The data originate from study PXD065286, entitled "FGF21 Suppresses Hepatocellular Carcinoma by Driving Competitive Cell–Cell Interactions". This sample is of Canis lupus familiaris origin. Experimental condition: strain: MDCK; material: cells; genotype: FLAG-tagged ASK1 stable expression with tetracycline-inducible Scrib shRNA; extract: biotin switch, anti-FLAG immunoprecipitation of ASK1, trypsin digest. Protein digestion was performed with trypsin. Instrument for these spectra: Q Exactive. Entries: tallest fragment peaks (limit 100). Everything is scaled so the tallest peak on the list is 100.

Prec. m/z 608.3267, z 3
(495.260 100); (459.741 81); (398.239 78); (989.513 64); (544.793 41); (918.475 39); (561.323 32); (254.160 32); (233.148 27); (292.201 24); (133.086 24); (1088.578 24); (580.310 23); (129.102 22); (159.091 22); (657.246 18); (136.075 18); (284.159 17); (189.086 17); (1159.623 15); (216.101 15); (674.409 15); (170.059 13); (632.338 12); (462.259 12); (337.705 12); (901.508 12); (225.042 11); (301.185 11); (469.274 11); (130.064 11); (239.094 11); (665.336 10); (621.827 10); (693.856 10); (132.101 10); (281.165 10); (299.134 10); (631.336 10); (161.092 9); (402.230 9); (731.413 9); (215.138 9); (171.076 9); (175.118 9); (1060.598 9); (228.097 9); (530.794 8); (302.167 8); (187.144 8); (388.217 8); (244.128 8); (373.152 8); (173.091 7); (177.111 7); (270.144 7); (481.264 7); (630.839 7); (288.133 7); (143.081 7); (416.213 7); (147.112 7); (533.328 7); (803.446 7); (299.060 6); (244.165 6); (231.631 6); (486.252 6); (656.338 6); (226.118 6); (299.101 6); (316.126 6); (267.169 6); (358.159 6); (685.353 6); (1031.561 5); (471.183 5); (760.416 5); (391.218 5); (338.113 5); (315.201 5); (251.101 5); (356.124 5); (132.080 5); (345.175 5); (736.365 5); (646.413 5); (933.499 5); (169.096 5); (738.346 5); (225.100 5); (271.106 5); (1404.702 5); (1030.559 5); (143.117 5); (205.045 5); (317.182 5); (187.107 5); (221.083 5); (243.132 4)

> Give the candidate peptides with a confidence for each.
RPHAVIEDAVATSGVSTL - very strong

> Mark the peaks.
132.101 [y(1)]; 161.092 [int. TS-CO]; 171.076 [int. TS-H2O]; 173.091 [int. AT]; 187.107 [b(3)-H2O^2]; 189.086 [int. TS]; 215.138 [y(2)-H2O]; 226.118 [int. SGV-H2O]; 231.631 [b(4)^2]; 233.148 [y(2)]; 243.132 [int. IE]; 244.128 [int. SGV]; 254.160 [b(2)]; 281.165 [b(5)^2]; 302.167 [y(3)-H2O]; 337.705 [b(6)^2]; 345.175 [int. TSGV]; 358.159 [int. IED]; 391.218 [b(3)]; 402.230 [b(7)^2]; 459.741 [b(8)^2]; 462.259 [b(4)]; 486.252 [b(9)-H2O^2]; 495.260 [b(9)^2]; 533.328 [a(5)]; 544.793 [b(10)^2]; 561.323 [b(5)]; 580.310 [b(11)^2]; 621.827 [b(12)-H2O^2]; 630.839 [b(12)^2]; 631.336 [b(12)^2 M+1]; 646.413 [a(6)]; 674.409 [b(6)]; 693.856 [b(14)-H2O^2]; 803.446 [b(7)]; 918.475 [b(8)]; 989.513 [b(9)]; 1088.578 [b(10)]; 1159.623 [b(11)]; 1404.702 [b(14)]